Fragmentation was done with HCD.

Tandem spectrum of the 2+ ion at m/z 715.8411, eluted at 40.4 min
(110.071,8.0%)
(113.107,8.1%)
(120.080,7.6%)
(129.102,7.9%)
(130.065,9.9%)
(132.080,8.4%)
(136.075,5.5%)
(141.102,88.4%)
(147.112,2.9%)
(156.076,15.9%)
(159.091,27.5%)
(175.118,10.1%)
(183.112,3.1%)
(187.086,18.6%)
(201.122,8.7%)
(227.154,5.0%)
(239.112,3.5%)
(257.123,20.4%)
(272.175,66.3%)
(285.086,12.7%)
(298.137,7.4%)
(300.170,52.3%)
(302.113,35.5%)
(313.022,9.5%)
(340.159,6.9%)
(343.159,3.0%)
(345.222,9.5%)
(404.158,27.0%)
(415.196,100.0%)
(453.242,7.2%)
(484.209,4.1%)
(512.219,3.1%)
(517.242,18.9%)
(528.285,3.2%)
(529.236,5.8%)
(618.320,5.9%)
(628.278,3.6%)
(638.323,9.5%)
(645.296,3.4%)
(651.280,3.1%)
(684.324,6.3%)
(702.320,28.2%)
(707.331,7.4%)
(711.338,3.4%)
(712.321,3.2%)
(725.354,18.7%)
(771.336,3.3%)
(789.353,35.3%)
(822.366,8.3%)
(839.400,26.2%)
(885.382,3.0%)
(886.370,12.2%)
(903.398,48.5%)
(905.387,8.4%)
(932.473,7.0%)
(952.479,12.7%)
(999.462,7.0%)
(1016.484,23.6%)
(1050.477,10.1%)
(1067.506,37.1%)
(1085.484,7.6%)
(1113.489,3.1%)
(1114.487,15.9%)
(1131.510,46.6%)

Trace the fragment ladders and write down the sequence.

The precursor's neutral mass is 1429.668 Da, given m/z 715.8411 and charge 2+.

y series, C-terminal end first, starting from the mass of water plus a proton (19.018):
y1 156.076: +137.058 = H
y2 257.123: +101.047 = T
y3 404.158: +147.035 = M(+15.99)
y4 517.242: +113.084 = L/I
y5 645.296: +128.054 = Q
y6 702.320: +57.024 = G
y7 789.353: +87.033 = S
y8 903.398: +114.045 = N
y9 1016.484: +113.086 = L/I
y10 1131.510: +115.026 = D
Remainder from the last y ion to MH+: 299.16 = a mass that would fit L/I + W

b fragments, read from the N-terminus, starting with one proton (1.007):
b2 300.170: +299.163 = a mass that would fit L/I + W
b3 415.196: +115.026 = D
b4 528.285: +113.089 = L/I

Sequence with mass gaps: [299.163 Da]DLNSGQLM[Oxidation]TH. I and L are not distinguished.

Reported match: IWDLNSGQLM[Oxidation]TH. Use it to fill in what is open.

- IW: calculated 299.163, observed 299.163
Calculated mass 1429.666 Da; observed 1429.668 Da.

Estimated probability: 0.99
Explained peaks: 110.071 immonium H, 156.076 y1, 159.091 immonium W, 239.112 y2-H2O, 257.123 y2, 272.175 a2, 300.170 b2, 302.113 internal WD, 340.159 y3-CH4SO, 343.159 internal DLN, 404.158 y3, 415.196 b3, 453.242 y4-CH4SO, 517.242 y4, 528.285 b4, 529.236 internal WDLN, 628.278 y5-NH3, 638.323 y6-CH4SO, 645.296 y5, 702.320 y6, 707.331 precursor-NH3^2, 711.338 b6-H2O, 712.321 b6-NH3, 725.354 y7-CH4SO, 771.336 y7-H2O, 789.353 y7, 839.400 y8-CH4SO, 885.382 y8-H2O, 886.370 y8-NH3, 903.398 y8, 952.479 y9-CH4SO, 999.462 y9-NH3, 1016.484 y9, 1067.506 y10-CH4SO, 1113.489 y10-H2O, 1114.487 y10-NH3, 1131.510 y10